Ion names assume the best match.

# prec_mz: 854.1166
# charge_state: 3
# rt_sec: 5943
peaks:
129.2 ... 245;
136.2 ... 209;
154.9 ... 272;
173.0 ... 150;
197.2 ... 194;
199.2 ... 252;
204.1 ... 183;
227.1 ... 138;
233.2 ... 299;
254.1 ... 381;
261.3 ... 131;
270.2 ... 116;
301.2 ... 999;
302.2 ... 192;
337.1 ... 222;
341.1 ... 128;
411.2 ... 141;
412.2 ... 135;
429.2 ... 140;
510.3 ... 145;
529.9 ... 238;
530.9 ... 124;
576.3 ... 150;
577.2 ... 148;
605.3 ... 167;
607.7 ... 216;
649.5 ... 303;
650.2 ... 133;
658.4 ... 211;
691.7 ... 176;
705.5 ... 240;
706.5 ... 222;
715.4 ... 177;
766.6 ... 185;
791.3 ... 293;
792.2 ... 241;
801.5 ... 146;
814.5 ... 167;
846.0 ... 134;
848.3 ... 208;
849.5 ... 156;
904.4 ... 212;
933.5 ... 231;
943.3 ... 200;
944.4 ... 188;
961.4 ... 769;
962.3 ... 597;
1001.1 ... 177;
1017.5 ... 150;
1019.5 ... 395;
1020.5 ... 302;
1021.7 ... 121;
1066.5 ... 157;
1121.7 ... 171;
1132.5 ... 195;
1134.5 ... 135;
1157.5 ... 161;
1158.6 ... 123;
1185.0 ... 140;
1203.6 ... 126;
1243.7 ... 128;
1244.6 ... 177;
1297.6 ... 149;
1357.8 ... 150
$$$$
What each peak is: 204.1 = y2 +GK, 301.2 = y3 +P, 429.2 = y4 +Q, 576.3 = y5 +F, 705.5 = y6 +E, 1019.5 = y9 +SNL, 1132.5 = y10 +I, 848.3 = b9, 961.4 = b10 +L, 529.9 = b11²⁺ +P, 1157.5 = b12 +V, 607.7 = b13²⁺ +G, 658.4 = b14²⁺ +T, 1066.5 = b21²⁺, 411.2 = y4-H2O, 649.5 = b14-H2O²⁺, 510.3 = y9²⁺ or b5, 962.3 = b10 iso1, 1020.5 = y9 iso1, 1158.6 = b12 iso1
Match: EGDAHPLGALPVGTLISNLEFQPGK (almost certain, 99%)
PTMs: none | Precursor mass error: -2.1 ppm | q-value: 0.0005 | Neutral mass: 2559.328 Da

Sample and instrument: The sample was obtained from Xenopus laevis. Sample details: material: egg extract; extract: biotinylated H3.3 N-terminal tail peptide pull-down, streptavidin beads. Digestion was done with trypsin. Spectra were acquired by HCD fragmentation; the instrument was Orbitrap Fusion. Fragment tolerance: 0.5 m/z.